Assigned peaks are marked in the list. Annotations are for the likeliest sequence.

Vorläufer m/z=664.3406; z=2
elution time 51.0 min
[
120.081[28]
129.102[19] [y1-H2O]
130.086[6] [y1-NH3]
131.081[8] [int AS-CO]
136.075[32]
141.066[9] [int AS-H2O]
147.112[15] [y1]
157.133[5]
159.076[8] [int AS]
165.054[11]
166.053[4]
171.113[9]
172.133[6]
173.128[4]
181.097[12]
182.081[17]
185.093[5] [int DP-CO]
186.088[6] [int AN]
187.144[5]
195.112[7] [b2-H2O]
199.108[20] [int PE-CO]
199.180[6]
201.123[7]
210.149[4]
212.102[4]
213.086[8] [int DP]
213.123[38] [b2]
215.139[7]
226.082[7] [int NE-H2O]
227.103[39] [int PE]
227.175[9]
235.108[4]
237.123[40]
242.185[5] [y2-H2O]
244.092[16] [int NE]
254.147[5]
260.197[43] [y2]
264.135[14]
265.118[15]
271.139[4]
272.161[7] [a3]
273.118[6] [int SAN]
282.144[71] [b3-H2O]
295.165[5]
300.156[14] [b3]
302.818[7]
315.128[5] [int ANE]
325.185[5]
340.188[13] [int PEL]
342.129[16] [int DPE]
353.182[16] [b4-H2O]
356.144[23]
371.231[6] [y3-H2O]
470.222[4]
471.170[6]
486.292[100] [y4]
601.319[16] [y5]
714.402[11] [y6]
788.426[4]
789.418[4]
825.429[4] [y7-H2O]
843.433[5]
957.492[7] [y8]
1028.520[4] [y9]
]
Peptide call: [Formyl]-IASANEIDPELK (tentative); else [Formyl]-LASANEIDPELK (tentative)
Leucine and isoleucine cannot be told apart here.

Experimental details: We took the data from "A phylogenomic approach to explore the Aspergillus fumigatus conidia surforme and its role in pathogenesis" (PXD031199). The proteins underwent trypsin digestion. The data come from Q Exactive HF.